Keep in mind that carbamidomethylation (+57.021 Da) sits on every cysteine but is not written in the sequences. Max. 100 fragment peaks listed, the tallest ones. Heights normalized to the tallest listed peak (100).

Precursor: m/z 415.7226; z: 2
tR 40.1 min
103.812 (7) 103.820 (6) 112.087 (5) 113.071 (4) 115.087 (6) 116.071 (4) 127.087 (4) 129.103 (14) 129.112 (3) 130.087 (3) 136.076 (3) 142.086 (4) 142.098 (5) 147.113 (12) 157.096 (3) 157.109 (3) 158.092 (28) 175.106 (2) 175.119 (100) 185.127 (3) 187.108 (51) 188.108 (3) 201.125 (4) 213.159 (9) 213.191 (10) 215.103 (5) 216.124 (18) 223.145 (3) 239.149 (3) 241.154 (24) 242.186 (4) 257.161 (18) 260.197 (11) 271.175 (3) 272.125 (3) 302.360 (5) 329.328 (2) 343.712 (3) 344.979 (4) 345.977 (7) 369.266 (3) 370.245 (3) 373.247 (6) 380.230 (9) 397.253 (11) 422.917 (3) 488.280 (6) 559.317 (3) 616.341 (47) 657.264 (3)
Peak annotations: {"175.119": "y1 +R", "488.280": "y4 +AIE", "559.317": "y5 +A", "616.341": "y6 +G", "215.103": "b2 +DV", "272.125": "b3 +G", "157.109": "y1-H2O", "158.092": "y1-NH3", "187.108": "a2", "129.103": "internal VG-CO", "157.096": "internal VG", "185.127": "internal AI", "112.087": "imm(R-NH3)", "129.112": "imm(R)"}
Sequence: DVGAAIER [fairly confident]
Modified residues: none; Formula: C34H59N11O13; Error: +1.5 ppm; Backbone bonds with an ion: 4 of 7; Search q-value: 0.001; Protein match: Arginine--tRNA ligase, mitochondrial (MSR1, P38714); Residues: 387-394; Protein's organism: Saccharomyces cerevisiae

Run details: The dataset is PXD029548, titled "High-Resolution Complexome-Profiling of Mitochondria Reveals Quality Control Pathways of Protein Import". Sample from Saccharomyces cerevisiae. Complexome profiling of yeast mitochondria: digitonin-solubilised mitochondrial protein assemblies were separated by blue native gel electrophoresis, the gel lane was cryo-sliced into 0.3 mm slices and each slice was analysed by quantitative LC-MS to build abundance-mass profiles for the mitochondrial proteome. The profiles were used to find assemblies and quality-control factors at the protein import gate. Mitochondria (1 mg) isolated by differential centrifugation, solubilised in 1% digitonin, separated by blue native gradient PAGE, cryo-sliced (300 µm); slices digested and analysed by LC-MS/MS on an Orbitrap Exploris 480. The sample: material: isolated mitochondria; extract: digitonin-solubilised protein complexes, blue native gel slice; fraction: gel slice 113. Proteolysis: trypsin. Spectra were acquired on Orbitrap Exploris 480.